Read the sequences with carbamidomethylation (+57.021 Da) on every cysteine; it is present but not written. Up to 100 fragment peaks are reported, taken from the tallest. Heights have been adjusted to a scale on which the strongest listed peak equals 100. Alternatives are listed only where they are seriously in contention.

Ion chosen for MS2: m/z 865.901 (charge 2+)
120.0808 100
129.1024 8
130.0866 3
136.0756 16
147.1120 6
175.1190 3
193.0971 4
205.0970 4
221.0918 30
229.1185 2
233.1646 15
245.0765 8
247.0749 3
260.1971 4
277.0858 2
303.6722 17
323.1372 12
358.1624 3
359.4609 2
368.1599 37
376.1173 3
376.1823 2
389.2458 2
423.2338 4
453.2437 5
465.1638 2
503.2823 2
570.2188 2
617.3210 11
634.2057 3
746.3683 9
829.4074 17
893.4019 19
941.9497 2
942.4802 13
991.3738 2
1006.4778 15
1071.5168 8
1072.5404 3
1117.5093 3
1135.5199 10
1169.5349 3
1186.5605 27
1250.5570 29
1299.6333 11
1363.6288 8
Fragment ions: {"y1 +K": 147.1120, "y2 +L": 260.1971, "y3 +E": 389.2458, "y4 +N": 503.2823, "y5 +N": 617.3210, "y6 +E": 746.3683, "y7 +M[Oxidation]": 893.4019, "y8 +I": 1006.4778, "y9 +E": 1135.5199, "y10 +D": 1250.5570, "y11 +I": 1363.6288, "b2 +YG": 221.0918, "b3 +F": 368.1599, "y1-H2O": 129.1024, "y1-NH3": 130.0866, "y7-CH4SO": 829.4074, "y9-H2O": 1117.5093, "y10-CH4SO": 1186.5605, "y11-CH4SO": 1299.6333, "a2": 193.0971, "int. GF": 205.0970, "int. ID": 229.1185, "int. DE": 245.0765, "int. M[Oxidation]E": 277.0858, "int. IDE": 358.1624, "imm. F": 120.0808, "imm. Y": 136.0756}
Leading candidate: YGFIDEIM[Oxidation]ENNELK, probability 99%
PTMs: oxidation on M8 | Formula: C76H115N17O27S | Intensity explained: 79% | Bond coverage: 12 of 13 | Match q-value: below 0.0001 | Precursor neutral mass: 1729.787 Da | Order not shown by the fragments: Y1-G2

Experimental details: Species sampled: Streptococcus mutans serotype C. Proteins were proteolysed with trypsin. Instrument used: Q Exactive HF.